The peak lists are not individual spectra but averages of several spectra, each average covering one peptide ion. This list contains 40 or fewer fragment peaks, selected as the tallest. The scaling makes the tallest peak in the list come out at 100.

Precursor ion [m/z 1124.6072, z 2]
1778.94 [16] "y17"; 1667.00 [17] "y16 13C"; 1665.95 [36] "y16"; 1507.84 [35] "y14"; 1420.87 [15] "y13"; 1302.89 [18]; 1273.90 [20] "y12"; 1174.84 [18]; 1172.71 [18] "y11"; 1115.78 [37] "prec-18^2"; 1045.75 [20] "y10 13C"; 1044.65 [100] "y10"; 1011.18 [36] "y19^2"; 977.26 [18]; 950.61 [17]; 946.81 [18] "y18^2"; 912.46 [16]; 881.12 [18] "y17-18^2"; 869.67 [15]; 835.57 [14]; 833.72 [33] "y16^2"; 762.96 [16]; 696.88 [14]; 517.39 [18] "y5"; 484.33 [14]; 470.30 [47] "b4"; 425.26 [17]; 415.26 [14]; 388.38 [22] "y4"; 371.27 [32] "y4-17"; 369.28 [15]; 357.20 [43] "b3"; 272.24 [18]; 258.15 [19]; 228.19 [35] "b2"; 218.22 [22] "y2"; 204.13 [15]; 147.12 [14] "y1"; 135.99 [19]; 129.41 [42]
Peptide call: VQELLGTSFTKPTSELEGIAK
Posterior probability: 99%
Mods: none
Chemical formula: C100H166N24O34
Calculated monoisotopic mass: 2247.1998 Da
Cleavages seen: 13 of 20
Order not shown by the fragments: V1-Q2, G6-T7, P12-L16, G18-I19

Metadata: Sample: Zea mays. Fragmentation type: HCD. Fragment masses are of low resolution, good to about 0.5 m/z.